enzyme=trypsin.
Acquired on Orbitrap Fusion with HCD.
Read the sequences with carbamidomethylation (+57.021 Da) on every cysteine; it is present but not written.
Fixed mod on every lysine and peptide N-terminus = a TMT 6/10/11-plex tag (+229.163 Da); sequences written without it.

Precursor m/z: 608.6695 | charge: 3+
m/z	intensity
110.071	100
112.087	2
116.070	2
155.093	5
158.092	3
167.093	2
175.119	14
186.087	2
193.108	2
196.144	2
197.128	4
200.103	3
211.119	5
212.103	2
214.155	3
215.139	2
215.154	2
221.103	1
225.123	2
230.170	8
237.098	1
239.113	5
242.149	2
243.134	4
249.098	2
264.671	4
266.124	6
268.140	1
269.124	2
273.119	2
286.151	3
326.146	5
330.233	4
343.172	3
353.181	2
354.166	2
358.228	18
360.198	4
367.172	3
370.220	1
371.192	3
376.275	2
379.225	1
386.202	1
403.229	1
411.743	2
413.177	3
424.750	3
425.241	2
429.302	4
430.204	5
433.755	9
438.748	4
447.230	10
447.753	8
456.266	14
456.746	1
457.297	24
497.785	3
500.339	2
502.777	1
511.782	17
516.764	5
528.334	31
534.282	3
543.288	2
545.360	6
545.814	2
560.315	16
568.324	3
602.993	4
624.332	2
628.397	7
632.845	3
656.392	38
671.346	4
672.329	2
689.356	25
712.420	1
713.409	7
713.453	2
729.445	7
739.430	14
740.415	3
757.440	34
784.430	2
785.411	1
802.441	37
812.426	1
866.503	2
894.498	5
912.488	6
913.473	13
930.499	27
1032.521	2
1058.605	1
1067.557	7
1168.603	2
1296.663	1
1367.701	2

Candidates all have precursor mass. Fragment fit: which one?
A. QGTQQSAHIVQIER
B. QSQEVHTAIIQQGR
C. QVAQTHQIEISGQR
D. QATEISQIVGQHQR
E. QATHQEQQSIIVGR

C, namely QVAQTHQIEISGQR.

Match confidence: very high
Fragment assignments:
- imm H, 110.07
- imm R-NH3, 112.09
- y1-NH3, 158.09
- y1, 175.12
- internal-GQ, 186.09
- internal-AQ, 200.10
- internal-TH-CO, 211.12
- internal-QI-CO, 214.16
- internal-IE-CO, 215.14
- internal-TH-H2O, 221.10
- internal-IE-H2O, 225.12
- cleaved tag, 230.17
- internal-TH, 239.11
- internal-QI, 242.15
- internal-IE, 243.13
- internal-HQ, 266.12
- internal-SGQ, 273.12
- y2-NH3, 286.15
- a1, 330.23
- y3-NH3, 343.17
- internal-QIE-H2O, 353.18
- b1, 358.23
- y3, 360.20
- internal-QTH, 367.17
- internal-QIE, 371.19
- internal-ISGQ, 386.20
- a2, 429.30
- y4-NH3, 430.20
- b6-H2O^2, 438.75
- y4, 447.23
- b6^2, 447.75
- y8-H2O^2, 456.75
- b2, 457.30
- a3, 500.34
- b7-H2O^2, 502.78
- b7^2, 511.78
- b3, 528.33
- y9^2, 534.28
- y5-NH3, 543.29
- y5, 560.32
- b8^2, 568.32
- parent-NH3^3, 602.99
- b9-NH3^2, 624.33
- a4, 628.40
- b9^2, 632.85
- b4, 656.39
- y6-H2O, 671.35
- y6-NH3, 672.33
- y6, 689.36
- a5, 729.45
- b5-H2O, 739.43
- b5-NH3, 740.42
- b5, 757.44
- y7-H2O, 784.43
- y7-NH3, 785.41
- y7, 802.44
- a6, 866.50
- b6, 894.50
- y8-H2O, 912.49
- y8-NH3, 913.47
- y8, 930.50
- y9, 1067.56
- y10, 1168.60
- y11, 1296.66
- y12, 1367.70